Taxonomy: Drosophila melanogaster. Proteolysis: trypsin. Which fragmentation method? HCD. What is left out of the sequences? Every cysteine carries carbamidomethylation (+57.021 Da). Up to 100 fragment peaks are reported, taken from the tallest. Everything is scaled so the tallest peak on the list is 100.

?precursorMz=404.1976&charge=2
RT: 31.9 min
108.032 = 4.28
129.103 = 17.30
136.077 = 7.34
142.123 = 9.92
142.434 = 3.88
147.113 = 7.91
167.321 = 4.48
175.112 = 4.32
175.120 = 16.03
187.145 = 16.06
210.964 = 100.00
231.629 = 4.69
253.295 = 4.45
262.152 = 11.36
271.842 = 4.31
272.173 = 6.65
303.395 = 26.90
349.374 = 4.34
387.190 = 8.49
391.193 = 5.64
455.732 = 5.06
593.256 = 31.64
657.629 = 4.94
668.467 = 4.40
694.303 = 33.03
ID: ITSDESR (confidence 99%)
Monoisotopic mass: 806.3770 Da
Error: +4.5 ppm
Explained intensity: 33%
Bond coverage: 5 of 6
Measured neutral mass: 806.381 Da
Termini: one end was not made by the enzyme
Peak identities:
y1 175.12
a2 187.15
y2 262.15
y3 391.19
y5 593.26
y6 694.30